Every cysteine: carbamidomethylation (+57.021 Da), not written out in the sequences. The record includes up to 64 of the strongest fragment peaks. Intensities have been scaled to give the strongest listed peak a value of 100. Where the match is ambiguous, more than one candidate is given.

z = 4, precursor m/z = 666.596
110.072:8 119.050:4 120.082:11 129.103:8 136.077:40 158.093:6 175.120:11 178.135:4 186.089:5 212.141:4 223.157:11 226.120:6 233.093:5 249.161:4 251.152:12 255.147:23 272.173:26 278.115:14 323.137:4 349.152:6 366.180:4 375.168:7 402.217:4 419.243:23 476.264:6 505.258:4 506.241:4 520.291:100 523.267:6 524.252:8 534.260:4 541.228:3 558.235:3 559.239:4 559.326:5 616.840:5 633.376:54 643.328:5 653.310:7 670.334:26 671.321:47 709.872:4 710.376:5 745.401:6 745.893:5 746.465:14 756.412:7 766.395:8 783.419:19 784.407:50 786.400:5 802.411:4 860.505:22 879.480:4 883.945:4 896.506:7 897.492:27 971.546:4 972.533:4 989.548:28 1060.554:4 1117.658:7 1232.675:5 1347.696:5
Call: HIN[Deamidated]SAFLIYNAADDKENLITFPR, almost certain, 99%
Modifications: deamidation on N3 | Molecular formula: C121H183N31O37 | Observed mass: 2662.355 Da
Assignments:
mz,ion
110.072,Imm-H
120.082,Imm-F
136.077,Imm-Y
158.093,y(1)-NH3
175.120,y(1)
186.089,NA internal
223.157,a(2)
251.152,b(2)
255.147,y(2)-NH3
272.173,y(2)
278.115,YN internal
349.152,b(3)-NH3
366.180,b(3)
402.217,y(3)-NH3
419.243,y(3)
506.241,b(5)-H2O
520.291,y(4)
524.252,b(5)
559.326,y(9) 2+
616.840,y(10) 2+
633.376,y(5)
643.328,a(6)
653.310,b(6)-H2O
671.321,b(6)
709.872,y(12) 2+
710.376,y(12) 2+ isotope
746.465,y(6)
756.412,a(7)
766.395,b(7)-H2O
784.407,b(7)
802.411,y(14) 2+
860.505,y(7)
879.480,b(8)-H2O
883.945,y(15) 2+
897.492,b(8)
971.546,y(8)-H2O
989.548,y(8)
1060.554,b(9)
1232.675,y(10)
1347.696,y(11)

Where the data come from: The material is from Homo sapiens. Proteolysis was carried out with trypsin. Precursor fragmentation: HCD.